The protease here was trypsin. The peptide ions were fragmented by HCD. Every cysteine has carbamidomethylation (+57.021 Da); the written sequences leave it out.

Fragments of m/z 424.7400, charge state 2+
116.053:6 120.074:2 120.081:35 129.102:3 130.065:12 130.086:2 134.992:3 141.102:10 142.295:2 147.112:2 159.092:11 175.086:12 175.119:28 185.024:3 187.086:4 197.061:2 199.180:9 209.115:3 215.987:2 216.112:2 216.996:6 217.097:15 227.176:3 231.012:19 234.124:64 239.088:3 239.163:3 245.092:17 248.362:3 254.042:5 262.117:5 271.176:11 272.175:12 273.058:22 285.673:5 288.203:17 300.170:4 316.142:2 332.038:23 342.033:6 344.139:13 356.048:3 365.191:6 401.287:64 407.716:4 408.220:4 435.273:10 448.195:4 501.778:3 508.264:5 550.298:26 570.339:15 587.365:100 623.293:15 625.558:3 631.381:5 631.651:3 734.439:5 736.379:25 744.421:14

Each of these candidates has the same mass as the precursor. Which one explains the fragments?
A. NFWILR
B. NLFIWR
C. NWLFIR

A

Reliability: confident
Annotated peaks: 175.12 y1, 288.20 y2, 401.29 y3, 587.37 y4, 734.44 y5, 262.12 b2, 448.20 b3, 271.18 y2-17, 570.34 y4-17, 285.67 y4-17^2, 245.09 b2-17, 234.12 a2, 199.18 IL-28 internal, 227.18 IL internal, 272.18 WI-28 internal, 300.17 WI internal, 120.08 immonium F, 159.09 immonium W